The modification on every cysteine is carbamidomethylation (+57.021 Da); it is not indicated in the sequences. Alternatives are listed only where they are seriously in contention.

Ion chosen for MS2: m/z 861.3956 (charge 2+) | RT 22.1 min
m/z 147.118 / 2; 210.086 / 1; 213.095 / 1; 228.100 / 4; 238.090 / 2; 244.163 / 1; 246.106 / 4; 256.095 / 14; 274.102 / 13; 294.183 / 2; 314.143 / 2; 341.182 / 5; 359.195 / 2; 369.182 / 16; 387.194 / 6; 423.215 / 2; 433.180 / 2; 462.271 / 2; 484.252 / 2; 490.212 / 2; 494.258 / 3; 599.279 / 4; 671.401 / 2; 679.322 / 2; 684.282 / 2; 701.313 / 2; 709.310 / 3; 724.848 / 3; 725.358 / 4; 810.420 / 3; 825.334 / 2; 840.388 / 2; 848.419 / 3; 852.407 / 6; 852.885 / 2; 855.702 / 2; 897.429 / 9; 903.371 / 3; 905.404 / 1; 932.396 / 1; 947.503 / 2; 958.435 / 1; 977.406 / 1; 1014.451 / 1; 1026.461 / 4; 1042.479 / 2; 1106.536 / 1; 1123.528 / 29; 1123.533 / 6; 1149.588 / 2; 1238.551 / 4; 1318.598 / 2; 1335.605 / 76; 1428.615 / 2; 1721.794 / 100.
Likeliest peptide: DGTLPDPESTTNAEFK
Confidence: 0.99
Modified residues: none
Chemical formula: C73H112N18O30
Mass error: -1.5 ppm
Share of listed intensity explained: 79%
Explained peaks:
- p, 1721.79
- y12, 1335.61
- y10, 1123.53
- b4-H2O, 369.18
- b3-H2O, 256.10
- b3, 274.10
- y8, 897.43
- b4, 387.19
- p-H2O++, 852.41
- b6, 599.28
- y11, 1238.55
- a3, 246.11
- y9, 1026.46
- y4, 494.26
- y13++, 724.85
- a4, 359.20
- b14, 1428.62
- p-NH3++, 852.89
- y2, 294.18
- y12-NH3, 1318.60

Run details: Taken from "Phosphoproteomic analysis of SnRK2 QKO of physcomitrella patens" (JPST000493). Proteins were digested with trypsin. Measurements were performed with TripleTOF 5600 as the instrument.